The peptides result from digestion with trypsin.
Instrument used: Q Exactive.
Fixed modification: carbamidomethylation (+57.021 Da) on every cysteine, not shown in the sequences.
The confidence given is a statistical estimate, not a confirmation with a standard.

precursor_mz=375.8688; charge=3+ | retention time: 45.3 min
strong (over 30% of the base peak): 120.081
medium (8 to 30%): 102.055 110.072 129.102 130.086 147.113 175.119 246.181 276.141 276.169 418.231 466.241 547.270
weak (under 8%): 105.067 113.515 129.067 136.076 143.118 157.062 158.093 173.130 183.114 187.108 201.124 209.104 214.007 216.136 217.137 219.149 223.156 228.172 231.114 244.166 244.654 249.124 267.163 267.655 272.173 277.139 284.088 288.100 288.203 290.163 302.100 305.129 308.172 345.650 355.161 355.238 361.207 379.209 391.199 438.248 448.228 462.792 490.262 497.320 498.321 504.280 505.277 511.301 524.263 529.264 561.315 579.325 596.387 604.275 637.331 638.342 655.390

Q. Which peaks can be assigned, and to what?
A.
147.113: y1 +K
246.181: y2 +V
361.207: y3 +D
418.231: y4 +G
547.270: y5 +E
308.172: b3 +GLH
379.209: b4 +A
466.241: b5 +S
579.325: b6 +I
290.163: b6 2+
129.102: y1-H2O
130.086: y1-NH3
228.172: y2-H2O
529.264: y5-H2O
448.228: b5-H2O
561.315: b6-H2O
143.118: a2
438.248: a5
284.088: int. EGD-H2O
302.100: int. EGD
102.055: Imm-E
110.072: Imm-H

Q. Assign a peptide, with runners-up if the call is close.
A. GLHASIEGDVK
Certainty: near certain